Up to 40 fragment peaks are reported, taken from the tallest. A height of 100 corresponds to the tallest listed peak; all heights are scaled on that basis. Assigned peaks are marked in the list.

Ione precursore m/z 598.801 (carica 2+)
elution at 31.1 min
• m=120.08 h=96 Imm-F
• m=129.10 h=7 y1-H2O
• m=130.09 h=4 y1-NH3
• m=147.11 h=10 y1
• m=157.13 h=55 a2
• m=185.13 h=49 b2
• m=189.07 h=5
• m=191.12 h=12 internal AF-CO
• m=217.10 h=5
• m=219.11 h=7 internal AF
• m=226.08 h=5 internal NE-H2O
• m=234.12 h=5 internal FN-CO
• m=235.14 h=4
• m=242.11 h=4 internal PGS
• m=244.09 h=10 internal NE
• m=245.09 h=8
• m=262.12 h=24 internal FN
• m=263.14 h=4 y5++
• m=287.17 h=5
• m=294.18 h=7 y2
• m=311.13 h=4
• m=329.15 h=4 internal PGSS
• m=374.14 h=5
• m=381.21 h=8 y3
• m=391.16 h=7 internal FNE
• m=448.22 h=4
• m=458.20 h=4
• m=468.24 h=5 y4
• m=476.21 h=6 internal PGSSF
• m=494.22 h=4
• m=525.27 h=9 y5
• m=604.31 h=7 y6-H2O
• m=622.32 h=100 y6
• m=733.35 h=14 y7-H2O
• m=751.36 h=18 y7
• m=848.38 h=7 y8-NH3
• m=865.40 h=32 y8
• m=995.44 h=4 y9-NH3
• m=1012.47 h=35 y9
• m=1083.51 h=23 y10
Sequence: IAFNEPGSSFK
Probability correct: 99%
Intensity explained: 92%; Cleavages seen: 10 of 10; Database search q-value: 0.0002

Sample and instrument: The digest was prepared with trypsin. Spectra from Q Exactive HF, fragmentation method HCD.